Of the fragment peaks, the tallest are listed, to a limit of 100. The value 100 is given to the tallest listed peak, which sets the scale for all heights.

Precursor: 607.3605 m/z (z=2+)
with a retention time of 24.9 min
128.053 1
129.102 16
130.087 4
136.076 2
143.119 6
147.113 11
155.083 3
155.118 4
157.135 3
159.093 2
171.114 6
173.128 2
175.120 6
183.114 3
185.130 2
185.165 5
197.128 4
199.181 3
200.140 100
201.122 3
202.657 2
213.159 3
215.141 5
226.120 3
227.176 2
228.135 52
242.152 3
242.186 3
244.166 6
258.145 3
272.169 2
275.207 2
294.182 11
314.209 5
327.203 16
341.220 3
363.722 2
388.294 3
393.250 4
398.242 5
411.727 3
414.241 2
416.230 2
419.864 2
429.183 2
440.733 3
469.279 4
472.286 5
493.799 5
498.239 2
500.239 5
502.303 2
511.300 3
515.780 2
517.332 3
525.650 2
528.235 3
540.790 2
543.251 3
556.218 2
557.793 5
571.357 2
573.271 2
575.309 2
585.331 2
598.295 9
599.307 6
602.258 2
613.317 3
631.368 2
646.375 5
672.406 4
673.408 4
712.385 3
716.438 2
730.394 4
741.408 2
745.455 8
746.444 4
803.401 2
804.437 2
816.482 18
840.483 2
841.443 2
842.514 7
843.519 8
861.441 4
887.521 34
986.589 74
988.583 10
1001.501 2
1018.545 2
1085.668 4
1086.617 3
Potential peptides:
#1 [+57.0215]-AVVAAVEELKK, 0.80
Peak labels: {"200.140": "a2", "986.589": "y9", "228.135": "b2", "887.521": "y8", "816.482": "y7", "327.203": "b3", "129.102": "y1-H2O", "147.113": "y1", "745.455": "y6", "143.119": "internal VA-CO", "171.114": "internal VA", "398.242": "b4", "493.799": "y9²⁺", "646.375": "y5", "469.279": "b5", "130.087": "y1-NH3", "1085.668": "y10", "242.186": "internal LK", "517.332": "y4", "388.294": "y3", "341.220": "internal VVAA", "242.152": "internal VAA", "275.207": "y2"}

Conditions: Digestion protease: trypsin. These are HCD spectra acquired on LTQ Orbitrap Elite.